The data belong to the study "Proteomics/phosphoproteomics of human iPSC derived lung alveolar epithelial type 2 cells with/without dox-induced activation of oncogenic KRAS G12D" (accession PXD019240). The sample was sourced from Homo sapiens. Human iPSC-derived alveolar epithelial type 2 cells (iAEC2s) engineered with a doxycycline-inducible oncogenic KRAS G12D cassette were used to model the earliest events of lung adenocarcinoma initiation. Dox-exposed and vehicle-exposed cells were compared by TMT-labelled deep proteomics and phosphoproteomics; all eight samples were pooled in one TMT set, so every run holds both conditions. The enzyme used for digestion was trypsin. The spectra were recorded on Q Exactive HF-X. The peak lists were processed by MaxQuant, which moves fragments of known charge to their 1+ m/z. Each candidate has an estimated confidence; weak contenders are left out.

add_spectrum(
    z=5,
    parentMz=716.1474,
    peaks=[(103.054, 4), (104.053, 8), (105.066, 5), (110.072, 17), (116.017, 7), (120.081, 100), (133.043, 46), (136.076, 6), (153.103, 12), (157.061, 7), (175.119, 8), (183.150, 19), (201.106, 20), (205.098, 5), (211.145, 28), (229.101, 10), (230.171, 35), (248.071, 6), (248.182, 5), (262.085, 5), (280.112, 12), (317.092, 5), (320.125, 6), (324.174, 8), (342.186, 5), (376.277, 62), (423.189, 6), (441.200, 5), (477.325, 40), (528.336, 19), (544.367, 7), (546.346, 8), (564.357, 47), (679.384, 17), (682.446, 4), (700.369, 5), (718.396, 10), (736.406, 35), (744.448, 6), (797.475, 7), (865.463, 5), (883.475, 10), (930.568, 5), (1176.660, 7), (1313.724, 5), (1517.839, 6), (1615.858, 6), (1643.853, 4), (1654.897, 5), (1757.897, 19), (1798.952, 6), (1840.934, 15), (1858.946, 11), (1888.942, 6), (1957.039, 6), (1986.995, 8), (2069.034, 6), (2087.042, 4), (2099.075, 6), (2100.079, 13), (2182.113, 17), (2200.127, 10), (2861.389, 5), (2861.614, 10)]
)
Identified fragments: y1 +K[+229.1629] = 376.277, y2 +T = 477.325, y3 +S = 564.357, y4 +D = 679.384, y5 +G = 736.406, y6 +F = 883.475, b2 +LP = 211.145, b3 +M = 342.186, b11 = 1517.839, b12 +H = 1654.897, b14 +SG = 1798.952, b16 +WN = 2099.075, b16(3+) = 700.369, b17 +T = 2200.127, y3-H2O = 546.346, y5-H2O = 718.396, y6-H2O = 865.463, b3-H2O = 324.174, b17-H2O = 2182.113, a2 = 183.150, int PM-CO = 201.106, int FG = 205.098, int PM = 229.101, int C[+57.0215]S = 248.071, int TC[+57.0215] = 262.085, int FGD = 320.125, int PNLK[+229.1629] = 682.446, int PNLK[+229.1629]D = 797.475, imm M = 104.053, imm H = 110.072, imm F = 120.081, imm C(cam) = 133.043, intact tag = 230.171, b16 M+1 = 2100.079
Peptide candidates:
1) LPMPNLK[+229.1629]DELHHSGWNTC[+57.0215]SSC[+57.0215]FGDSTK[+229.1629]: near certain
Elemental formula: C148[13C]8H240N40[15N]2O48S3
Precursor mass error: +0.1 ppm
Bond coverage: 13 of 26
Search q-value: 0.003